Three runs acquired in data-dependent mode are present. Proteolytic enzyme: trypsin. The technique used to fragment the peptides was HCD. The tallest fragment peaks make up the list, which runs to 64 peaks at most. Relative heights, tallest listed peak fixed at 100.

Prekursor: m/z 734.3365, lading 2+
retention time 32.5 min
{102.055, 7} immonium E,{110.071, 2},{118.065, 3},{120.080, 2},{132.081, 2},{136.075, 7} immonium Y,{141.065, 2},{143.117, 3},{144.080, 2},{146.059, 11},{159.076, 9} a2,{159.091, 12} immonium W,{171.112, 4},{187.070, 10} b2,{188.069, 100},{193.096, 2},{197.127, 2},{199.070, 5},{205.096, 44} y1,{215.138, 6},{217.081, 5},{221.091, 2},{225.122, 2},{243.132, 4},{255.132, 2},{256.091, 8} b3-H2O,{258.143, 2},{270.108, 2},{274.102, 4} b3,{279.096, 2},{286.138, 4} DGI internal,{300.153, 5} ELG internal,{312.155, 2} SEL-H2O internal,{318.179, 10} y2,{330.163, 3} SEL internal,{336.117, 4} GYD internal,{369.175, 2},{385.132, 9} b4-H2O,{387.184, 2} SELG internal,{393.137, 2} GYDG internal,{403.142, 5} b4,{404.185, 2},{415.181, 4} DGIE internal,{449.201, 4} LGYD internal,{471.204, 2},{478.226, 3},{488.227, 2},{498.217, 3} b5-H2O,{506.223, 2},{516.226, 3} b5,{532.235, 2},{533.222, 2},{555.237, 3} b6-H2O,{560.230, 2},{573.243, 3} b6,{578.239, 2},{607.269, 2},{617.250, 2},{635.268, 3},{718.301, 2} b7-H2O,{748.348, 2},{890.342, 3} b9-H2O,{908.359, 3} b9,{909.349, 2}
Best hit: DASELGYDGIEIW
Estimated confidence: 0.99
Alternatives: nothing close
PTMs: none
Molecular formula: C66H94N14O24
Calculated monoisotopic mass: 1466.6565 Da
Error: +1.3 ppm
Cleavages seen: 8 of 12
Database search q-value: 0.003
Measured neutral mass: 1466.658 Da